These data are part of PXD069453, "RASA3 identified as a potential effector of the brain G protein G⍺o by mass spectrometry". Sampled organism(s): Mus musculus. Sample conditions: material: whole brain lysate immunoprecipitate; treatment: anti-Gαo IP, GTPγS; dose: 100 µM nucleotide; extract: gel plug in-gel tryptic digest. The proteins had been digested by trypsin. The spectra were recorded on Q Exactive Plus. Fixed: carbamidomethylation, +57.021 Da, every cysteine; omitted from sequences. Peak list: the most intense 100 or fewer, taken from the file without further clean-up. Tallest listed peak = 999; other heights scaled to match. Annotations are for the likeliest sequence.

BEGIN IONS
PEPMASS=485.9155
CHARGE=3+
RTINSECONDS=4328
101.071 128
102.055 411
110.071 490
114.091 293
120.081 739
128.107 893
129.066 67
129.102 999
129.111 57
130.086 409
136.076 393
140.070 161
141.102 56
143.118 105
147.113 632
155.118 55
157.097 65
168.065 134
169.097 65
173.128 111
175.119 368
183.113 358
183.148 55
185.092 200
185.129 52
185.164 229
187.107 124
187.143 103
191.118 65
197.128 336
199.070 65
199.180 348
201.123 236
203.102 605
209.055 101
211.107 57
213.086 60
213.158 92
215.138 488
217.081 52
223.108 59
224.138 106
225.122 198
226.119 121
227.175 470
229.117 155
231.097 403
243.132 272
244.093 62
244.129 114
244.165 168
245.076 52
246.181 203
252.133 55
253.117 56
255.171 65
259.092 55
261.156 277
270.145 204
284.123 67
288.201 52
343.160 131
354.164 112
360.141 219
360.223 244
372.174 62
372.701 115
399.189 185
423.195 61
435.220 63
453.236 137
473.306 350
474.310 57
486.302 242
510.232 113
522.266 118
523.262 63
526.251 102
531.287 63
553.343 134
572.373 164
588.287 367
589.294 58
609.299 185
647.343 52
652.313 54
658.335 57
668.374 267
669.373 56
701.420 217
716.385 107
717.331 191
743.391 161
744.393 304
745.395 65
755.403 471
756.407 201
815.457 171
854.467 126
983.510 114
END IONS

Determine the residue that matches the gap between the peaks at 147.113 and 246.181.
The peaks are 99.068 apart, matching valine (V) with residue mass 99.068.

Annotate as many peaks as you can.
147.11 is y1; 246.18 is y2; 553.34 is y5; 668.37 is y6; 755.40 is y7; 854.47 is y8; 983.51 is y9; 231.10 is b2; 360.14 is b3; 129.10 is y1-H2O; 130.09 is y1-NH3; 213.09 is b2-H2O; 203.10 is a2; 354.16 is int. EEL-H2O; 372.17 is int. EEL; 423.20 is int. N(deam)GHL; 102.06 is immonium E; 110.07 is immonium H; 669.37 is y6 M+1; 756.41 is y7 M+1

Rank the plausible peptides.
* TEELEVSN(deam)GHLVK - 0.99

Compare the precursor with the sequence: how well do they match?
The m/z calculates to 485.9157, so the error is -0.4 ppm.

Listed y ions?
y1, y2, y5, y6, y7, y8 and y9.

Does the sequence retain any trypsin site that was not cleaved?
The peptide contains none.